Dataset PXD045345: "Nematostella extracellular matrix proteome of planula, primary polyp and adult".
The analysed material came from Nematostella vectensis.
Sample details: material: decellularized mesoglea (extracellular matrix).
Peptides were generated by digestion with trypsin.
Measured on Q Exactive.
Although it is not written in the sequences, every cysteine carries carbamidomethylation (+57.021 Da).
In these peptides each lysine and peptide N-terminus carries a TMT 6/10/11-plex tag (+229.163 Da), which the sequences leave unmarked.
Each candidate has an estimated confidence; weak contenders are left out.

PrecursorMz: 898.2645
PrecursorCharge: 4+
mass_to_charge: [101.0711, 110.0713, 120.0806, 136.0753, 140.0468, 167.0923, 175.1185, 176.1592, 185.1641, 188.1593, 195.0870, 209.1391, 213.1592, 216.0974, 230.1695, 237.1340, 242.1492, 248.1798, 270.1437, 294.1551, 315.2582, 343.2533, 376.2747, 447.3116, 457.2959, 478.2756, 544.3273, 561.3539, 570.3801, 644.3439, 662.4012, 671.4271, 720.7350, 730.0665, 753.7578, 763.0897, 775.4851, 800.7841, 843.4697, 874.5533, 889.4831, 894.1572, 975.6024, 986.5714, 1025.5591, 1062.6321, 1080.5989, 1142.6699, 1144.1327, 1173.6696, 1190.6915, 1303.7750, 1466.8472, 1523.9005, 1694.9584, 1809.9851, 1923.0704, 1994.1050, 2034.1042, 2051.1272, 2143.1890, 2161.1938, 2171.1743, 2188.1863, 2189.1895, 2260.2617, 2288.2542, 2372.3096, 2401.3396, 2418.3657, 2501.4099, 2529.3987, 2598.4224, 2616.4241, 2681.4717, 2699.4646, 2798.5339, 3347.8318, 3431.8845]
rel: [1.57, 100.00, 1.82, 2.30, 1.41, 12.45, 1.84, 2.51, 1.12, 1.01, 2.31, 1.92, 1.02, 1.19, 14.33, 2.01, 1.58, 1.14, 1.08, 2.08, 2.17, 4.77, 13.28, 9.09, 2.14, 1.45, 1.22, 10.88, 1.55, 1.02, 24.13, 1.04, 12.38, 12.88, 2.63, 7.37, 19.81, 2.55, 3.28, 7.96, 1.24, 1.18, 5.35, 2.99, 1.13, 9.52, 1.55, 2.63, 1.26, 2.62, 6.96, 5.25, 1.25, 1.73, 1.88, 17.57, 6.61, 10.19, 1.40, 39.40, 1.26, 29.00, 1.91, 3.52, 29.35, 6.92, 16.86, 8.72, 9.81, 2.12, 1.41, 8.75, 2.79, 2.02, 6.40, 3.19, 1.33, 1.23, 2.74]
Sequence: INLTTVDRPQVDIDLAGHVIQSTVITNAK (0.99)
PTMs: only the fixed ones
Formula: C152[13C]8H271N41[15N]2O49
Calculated monoisotopic mass: 3589.0245 Da
Precursor error: +1.2 ppm
Share of listed intensity explained: 71%
Cleavages seen: 23 of 28
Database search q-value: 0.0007
Protein match: C2 domain-containing protein (NEMVEDRAFT_v1g86315, A7RLZ1)
Neutral mass: 3589.029 Da
Residues the ladder does not order: T5-D7, P9-V11, D12-I13
Ions assigned:
  110.0713 immonium H
  2051.1272 b17
  662.4012 y4
  775.4851 y5
  1809.9851 b14
  230.1695 intact tag
  376.2747 y1
  730.0665 b18(3+)
  167.0923 int. GH-28
  561.3539 y3
  1994.1050 b16
  1062.6321 y8
  447.3116 y2
  874.5533 y6
  763.0897 b19(3+)
  1190.6915 y9
  1923.0704 b15
  975.6024 y7
  1303.7750 y10
  343.2533 b1
  2188.1863 b18
  843.4697 b21(3+)
  2699.4646 b23-17
  986.5714 b7
  2598.4224 b22-17
  1142.6699 b8
  1173.6696 y9-17
  800.7841 b20(3+)
  195.0870 int. GH
  315.2582 a1
  457.2959 b2
  294.1551 int. GHV
  237.1340 int. HV
  209.1391 int. HV-28
  2171.1743 b18-17
  1694.9584 b13
  242.1492 int. IQ
  101.0711 immonium Q
  570.3801 b3
  478.2756 int. HVIQ
  2034.1042 b17-17
  2798.5339 b24-17
  1144.1327 b19(2+)
  1466.8472 b11
  544.3273 y3-17
  216.0974 int. QS
  185.1641 int. VI-28
  671.4271 b4
  213.1592 int. VI